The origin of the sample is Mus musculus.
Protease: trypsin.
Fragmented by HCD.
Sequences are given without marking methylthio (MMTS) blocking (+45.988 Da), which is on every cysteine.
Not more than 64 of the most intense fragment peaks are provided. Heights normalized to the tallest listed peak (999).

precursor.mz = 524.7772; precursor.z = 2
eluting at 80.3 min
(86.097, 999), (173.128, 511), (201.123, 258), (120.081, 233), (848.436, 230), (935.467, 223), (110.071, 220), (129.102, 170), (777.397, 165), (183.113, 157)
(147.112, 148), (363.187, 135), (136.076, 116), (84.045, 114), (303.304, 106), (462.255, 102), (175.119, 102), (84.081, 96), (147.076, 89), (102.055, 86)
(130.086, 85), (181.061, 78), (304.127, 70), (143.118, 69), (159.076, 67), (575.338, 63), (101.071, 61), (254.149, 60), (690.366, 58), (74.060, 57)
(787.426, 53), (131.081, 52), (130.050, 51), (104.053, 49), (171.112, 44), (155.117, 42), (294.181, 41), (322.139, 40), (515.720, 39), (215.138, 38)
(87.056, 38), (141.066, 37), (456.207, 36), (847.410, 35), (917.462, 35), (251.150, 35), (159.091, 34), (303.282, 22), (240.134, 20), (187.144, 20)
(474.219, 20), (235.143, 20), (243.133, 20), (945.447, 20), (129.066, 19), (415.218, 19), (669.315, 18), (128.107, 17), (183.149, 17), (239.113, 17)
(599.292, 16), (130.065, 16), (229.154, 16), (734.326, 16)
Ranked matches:
1. LSASDIVSEK, probability 0.99
Elemental formula: C44H77N11O18
Calculated monoisotopic mass: 1047.5448 Da
Precursor error: -4.7 ppm
Source protein: Zinc finger, C3H1-type containing (Zfc3h1, B2RT41)
Organism: Mus musculus
Neutral mass: 1047.540 Da
Stretches of unproven order: S8-E9
Assignments: E-H2O immonium 84.045 | K-NH3 immonium 84.081 | L/I immonium 86.097 | E immonium 102.055 | y1-H2O 129.102 | y1-NH3 130.086 | int(SA-CO) 131.081 | int(SA-H2O) 141.066 | y1 147.112 | int(SA) 159.076 | a2 173.128 | b2-H2O 183.113 | b2 201.123 | b3-H2O 254.149 | y3 363.187 | int(SDIV) 415.218 | b5-H2O 456.207 | y4 462.255 | b5 474.219 | y5 575.338 | y6 690.366 | y7 777.397 | y8 848.436 | y9-H2O 917.462 | y9 935.467